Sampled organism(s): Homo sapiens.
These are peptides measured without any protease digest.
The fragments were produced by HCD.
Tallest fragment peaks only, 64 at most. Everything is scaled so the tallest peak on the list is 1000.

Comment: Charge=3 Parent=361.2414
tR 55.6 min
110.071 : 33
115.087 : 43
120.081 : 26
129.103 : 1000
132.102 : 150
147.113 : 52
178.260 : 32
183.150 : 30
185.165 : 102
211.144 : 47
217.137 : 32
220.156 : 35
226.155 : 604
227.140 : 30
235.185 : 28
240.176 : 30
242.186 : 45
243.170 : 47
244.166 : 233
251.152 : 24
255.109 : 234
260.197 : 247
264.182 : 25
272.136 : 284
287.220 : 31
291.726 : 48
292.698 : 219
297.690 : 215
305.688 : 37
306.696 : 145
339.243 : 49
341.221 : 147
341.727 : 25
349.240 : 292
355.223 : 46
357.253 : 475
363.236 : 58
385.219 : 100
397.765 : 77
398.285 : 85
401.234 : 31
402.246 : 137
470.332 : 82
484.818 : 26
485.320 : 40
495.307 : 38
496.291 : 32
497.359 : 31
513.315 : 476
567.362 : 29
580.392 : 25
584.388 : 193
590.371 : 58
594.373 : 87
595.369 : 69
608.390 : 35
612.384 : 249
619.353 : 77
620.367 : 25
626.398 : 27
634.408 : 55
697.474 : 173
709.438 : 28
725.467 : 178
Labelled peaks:
mz,ion
132.102,y1
260.197,y2
357.253,y3
470.332,y4
272.136,b2
385.219,b3
513.315,b4
612.384,b5
306.696,b5++
725.467,b6
363.236,b6++
242.186,y2-H2O
243.170,y2-NH3
255.109,b2-NH3
495.307,b4-H2O
496.291,b4-NH3
594.373,b5-H2O
297.690,b5-H2O++
485.320,a4
584.388,a5
697.474,a6
183.150,int IP-CO
211.144,int IP
226.155,int PK
398.285,int RLK
497.359,int RLKV
Ranked matches:
- DRLKVIPKL: 99%
Mods: none
Chemical formula: C50H92N14O12
Monoisotopic mass: 1080.7019 Da
Precursor mass error: +0.4 ppm
Bond coverage: 7 of 8
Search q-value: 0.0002
Protein: Ribonuclease P protein subunit p29 (POP4, O95707)
Position in protein: 172-180
Neutral mass: 1080.702 Da
Residues the ladder does not order: D1-R2